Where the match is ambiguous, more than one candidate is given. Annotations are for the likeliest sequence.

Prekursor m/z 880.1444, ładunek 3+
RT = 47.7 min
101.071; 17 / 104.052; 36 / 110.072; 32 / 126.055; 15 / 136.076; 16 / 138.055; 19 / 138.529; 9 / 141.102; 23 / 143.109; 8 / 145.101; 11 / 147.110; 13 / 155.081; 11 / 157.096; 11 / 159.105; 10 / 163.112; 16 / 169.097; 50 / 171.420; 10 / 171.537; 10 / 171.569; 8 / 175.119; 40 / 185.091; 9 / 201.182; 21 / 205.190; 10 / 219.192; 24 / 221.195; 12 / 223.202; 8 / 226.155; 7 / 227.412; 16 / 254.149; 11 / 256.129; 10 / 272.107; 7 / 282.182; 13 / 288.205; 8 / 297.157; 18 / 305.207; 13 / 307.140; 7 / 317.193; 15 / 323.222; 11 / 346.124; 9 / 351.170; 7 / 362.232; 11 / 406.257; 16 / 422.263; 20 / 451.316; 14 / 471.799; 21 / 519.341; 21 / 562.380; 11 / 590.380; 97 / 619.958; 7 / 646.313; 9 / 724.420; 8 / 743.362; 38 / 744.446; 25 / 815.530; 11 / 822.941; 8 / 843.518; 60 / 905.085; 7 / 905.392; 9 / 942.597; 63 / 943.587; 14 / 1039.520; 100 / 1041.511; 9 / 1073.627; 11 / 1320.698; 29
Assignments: 101.071: imm. Q | 104.052: imm. M | 141.102: internal AP-CO | 155.081: internal PG | 157.096: internal GV | 169.097: internal AP | 175.119: y1 | 185.091: internal SP | 254.149: internal PGV | 256.129: internal SPA | 282.182: internal IAP | 297.157: internal PAQ | 317.193: y3 | 406.257: b1 | 519.341: b2 | 562.380: a3 | 590.380: b3 | 646.313: y6 | 743.362: y7 | 744.446: b5 | 815.530: a6 | 843.518: b6 | 942.597: b7 | 1039.520: y10 | 1073.627: b8 | 1320.698: y13
Ranked matches: {"(+304.21)-TIAPGVVMASSPALPAQPAEEAAR": "very strong"}
Modified residues: an iTRAQ 8-plex tag on the N-terminus
Monoisotopic mass: 2637.4103 Da
Precursor mass error: +0.4 ppm
Protein: cAMP responsive element binding protein 1 (CREB1, A0A452GAP2)
Protein positions: 261-284
Stretches of unproven order: P4-G5, A9-S11, P12-L14, P15-Q17, A19-E21

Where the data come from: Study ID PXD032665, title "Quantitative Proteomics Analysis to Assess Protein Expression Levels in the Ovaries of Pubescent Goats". The sample was taken from Capra hircus. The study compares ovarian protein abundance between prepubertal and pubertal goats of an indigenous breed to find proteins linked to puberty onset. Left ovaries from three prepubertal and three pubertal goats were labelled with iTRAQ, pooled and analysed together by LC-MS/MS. Enzyme: trypsin. Note that the instrument was Q Exactive HF.